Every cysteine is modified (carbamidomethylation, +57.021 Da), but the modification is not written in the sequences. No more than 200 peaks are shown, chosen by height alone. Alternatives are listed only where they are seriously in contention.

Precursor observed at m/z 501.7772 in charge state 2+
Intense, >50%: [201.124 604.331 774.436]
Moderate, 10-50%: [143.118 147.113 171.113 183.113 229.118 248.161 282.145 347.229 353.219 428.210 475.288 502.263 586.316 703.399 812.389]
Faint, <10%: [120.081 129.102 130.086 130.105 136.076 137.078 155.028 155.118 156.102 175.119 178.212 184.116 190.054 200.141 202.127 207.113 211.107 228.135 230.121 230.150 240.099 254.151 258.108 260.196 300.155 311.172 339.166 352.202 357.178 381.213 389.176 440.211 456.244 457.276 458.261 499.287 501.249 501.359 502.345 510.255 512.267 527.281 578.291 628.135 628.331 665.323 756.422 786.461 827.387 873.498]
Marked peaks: 129.102 (y1-H2O), 130.086 (y1-NH3), 130.105 (y1-H2O isotope), 143.118 (VA-CO internal), 147.113 (y1), 171.113 (VA internal), 200.141 (QV-CO internal), 201.124 (a2), 202.127 (a2 isotope), 211.107 (b2-H2O), 228.135 (QV internal), 229.118 (b2), 230.121 (b2 isotope), 230.150 (y2-H2O), 240.099 (EQ-H2O internal), 248.161 (y2), 258.108 (EQ internal), 282.145 (b3-H2O), 300.155 (b3), 339.166 (VEQ-H2O internal), 347.229 (y3), 352.202 (y6++), 357.178 (VEQ internal), 381.213 (b4-H2O), 456.244 (VEQV internal), 457.276 (y4-H2O), 458.261 (y4-NH3), 475.288 (y4), 510.255 (b5-H2O), 586.316 (y5-H2O), 604.331 (y5), 703.399 (y6), 756.422 (y7-H2O), 774.436 (y7), 873.498 (y8)
Suggested sequence: EVAVEQVTK, very high, 99%
Modified residues: none; Calculated mass: 1001.5393 Da; Explained intensity: 77%; Backbone bonds with an ion: 8 of 8; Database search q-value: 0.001; Neutral mass: 1001.540 Da; Residues the ladder does not order: none

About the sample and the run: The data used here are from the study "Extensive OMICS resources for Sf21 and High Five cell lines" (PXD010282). Organisms in this study: Spodoptera frugiperda and Trichoplusia ni. Sample conditions: strain: High Five; material: cells; extract: tryptic peptides, high pH reversed-phase prefractionated; method: MaxQuant Andromeda peak list, HCD FTMS. Protein cleavage by trypsin. Charge deconvolution was applied to those fragments whose charge was readable.